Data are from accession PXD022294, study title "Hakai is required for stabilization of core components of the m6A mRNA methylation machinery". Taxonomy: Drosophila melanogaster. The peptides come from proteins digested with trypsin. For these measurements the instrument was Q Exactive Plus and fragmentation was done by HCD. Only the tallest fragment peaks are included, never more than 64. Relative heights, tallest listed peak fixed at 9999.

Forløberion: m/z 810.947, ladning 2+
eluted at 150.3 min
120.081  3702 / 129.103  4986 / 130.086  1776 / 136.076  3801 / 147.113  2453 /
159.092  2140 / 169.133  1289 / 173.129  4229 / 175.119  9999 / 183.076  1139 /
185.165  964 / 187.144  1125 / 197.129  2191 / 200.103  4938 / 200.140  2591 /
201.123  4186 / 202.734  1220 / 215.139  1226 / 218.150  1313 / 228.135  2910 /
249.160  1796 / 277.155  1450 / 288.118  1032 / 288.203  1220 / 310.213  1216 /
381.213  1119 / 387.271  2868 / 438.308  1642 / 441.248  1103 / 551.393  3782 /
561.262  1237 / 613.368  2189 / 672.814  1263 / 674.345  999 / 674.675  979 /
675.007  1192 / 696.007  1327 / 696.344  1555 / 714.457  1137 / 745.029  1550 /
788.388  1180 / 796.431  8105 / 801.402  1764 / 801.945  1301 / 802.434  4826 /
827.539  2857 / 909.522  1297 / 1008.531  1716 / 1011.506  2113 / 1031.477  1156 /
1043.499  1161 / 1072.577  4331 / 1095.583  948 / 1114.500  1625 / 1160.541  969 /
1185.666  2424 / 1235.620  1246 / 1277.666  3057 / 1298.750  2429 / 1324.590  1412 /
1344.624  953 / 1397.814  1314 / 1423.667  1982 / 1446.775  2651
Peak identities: 175.119 -> y(1) | 288.203 -> y(2) | 387.271 -> y(3) | 613.368 -> y(5) | 228.135 -> b(2) | 441.248 -> b(4) | 1008.531 -> b(8) | 1446.775 -> b(12) | 1277.666 -> y(10)-NH3 | 200.140 -> a(2) | 801.945 -> parent-H2O++ | 802.434 -> parent-NH3++ | 120.081 -> imm(F) | 136.076 -> imm(Y)
Call: NLVNYFTRPEVIR (almost certain)
Modifications: none; Monoisotopic mass: 1619.8784 Da; Share of listed intensity explained: 31%; Backbone bonds with an ion: 6 of 12; Organism: Drosophila melanogaster; Neutral mass: 1619.879 Da; Order not shown by the fragments: N1-L2, V3-N4, Y5-R8, P9-E10